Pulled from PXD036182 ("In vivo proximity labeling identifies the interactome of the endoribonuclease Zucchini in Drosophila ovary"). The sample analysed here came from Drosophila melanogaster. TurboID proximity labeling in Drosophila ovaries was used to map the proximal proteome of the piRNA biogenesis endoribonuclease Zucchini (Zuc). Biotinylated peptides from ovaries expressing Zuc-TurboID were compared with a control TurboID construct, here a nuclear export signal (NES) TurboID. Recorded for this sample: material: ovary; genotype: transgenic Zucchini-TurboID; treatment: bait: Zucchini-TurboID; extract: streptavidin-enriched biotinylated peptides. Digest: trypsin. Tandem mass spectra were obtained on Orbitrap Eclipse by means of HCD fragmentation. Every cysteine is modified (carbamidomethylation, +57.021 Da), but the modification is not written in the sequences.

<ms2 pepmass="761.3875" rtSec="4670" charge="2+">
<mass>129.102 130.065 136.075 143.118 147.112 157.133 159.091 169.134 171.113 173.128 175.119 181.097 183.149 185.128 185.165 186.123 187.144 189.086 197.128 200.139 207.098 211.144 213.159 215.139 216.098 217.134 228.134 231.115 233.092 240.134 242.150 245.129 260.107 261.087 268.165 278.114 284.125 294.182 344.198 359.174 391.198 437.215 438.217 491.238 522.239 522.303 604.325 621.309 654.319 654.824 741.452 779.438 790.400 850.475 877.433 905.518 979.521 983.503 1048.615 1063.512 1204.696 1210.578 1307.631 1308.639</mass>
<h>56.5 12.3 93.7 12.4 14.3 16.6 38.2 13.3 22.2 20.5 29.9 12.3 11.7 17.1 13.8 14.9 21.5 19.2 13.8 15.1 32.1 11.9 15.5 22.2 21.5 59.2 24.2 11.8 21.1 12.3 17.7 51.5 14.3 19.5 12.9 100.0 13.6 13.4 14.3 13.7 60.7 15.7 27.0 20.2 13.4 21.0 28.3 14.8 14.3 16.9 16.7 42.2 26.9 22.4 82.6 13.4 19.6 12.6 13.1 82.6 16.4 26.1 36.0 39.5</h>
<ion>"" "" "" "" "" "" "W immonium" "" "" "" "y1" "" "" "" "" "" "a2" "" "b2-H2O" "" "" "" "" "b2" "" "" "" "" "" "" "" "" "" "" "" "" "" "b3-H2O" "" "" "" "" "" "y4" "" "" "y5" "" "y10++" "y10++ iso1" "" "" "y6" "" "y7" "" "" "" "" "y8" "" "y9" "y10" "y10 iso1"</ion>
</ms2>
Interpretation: LTPFWSWLQMGR
Certainty: confident, 99%
Runners-up: none close
Modifications: none | Formula: C73H104N18O16S | Bonds covered: 8 of 11 | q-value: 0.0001 | Protein match: Dolichyl-phosphate beta-glucosyltransferase (wol, Q9VLQ1) | Protein positions: 291-302 | Organism: Drosophila melanogaster | Observed mass: 1520.760 Da